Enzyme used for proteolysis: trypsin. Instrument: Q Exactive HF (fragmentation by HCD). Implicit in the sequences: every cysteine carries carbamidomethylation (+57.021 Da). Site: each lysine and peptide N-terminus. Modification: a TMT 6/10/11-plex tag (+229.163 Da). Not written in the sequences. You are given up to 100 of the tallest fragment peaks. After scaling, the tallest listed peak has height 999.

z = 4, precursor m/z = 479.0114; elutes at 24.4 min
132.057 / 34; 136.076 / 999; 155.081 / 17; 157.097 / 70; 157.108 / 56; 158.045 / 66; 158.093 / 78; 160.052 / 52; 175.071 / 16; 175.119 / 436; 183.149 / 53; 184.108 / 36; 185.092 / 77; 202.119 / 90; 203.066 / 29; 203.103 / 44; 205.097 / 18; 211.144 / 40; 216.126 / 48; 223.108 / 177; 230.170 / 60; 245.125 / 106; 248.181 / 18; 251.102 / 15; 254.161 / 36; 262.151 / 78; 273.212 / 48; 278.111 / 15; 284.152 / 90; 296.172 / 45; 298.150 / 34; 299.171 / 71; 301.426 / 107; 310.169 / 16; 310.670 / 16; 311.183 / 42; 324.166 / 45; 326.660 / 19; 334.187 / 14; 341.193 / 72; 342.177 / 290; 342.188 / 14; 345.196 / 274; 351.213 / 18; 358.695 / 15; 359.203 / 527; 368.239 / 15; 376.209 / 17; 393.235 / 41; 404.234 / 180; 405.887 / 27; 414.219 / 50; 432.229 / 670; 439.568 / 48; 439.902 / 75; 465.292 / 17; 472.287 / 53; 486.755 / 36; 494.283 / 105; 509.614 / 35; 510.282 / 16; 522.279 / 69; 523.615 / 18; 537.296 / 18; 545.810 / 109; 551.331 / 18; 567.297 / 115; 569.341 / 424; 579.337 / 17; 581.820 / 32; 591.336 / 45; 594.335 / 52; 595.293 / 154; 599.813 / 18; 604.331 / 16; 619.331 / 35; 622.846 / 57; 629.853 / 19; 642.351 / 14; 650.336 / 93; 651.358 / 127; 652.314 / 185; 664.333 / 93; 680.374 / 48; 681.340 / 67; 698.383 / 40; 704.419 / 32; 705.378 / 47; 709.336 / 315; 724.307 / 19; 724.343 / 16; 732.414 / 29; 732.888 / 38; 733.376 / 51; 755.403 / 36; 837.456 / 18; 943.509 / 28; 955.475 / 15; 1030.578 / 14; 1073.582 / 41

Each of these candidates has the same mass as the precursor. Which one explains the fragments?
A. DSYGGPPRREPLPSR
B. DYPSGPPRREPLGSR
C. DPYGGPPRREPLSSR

A
b and y ions matched: 13 for A, 4 for B and 6 for C.

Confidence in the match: almost certain
What each peak is: 175.119 [y1+ +R], 262.151 [y2+ +S], 359.203 [y3+ +P], 472.287 [y4+ +L], 569.341 [y5+ +P], 698.383 [y6+ +E], 523.615 [y14+++], 345.196 [b1+ +D], 432.229 [b2+ +S], 595.293 [b3+ +Y], 652.314 [b4+ +G], 709.336 [b5+ +G], 405.887 [b9+++], 157.108 [y1-H2O+], 158.093 [y1-NH3+], 245.125 [y2-NH3+], 341.193 [y3-H2O+], 342.177 [y3-NH3+], 551.331 [y5-H2O+], 680.374 [y6-H2O+], 837.456 [y7-NH3+], 545.810 [y9-NH3++], 594.335 [y10-NH3++], 622.846 [y11-NH3++], 651.358 [y12-NH3++], 732.888 [y13-NH3++], 414.219 [b2-H2O+], 599.813 [b9-NH3++], 664.333 [b10-NH3++], 404.234 [a2+], 567.297 [a3+], 681.340 [a5+], 155.081 [internal GP], 157.097 [internal PS-CO], 183.149 [internal PL-CO], 185.092 [internal PS], 211.144 [internal PL], 223.108 [internal SY-CO], 251.102 [internal SY], 254.161 [internal PR], 278.111 [internal YGG], 351.213 [internal PPR], 136.076 [Y immonium], 230.170 [tag ion]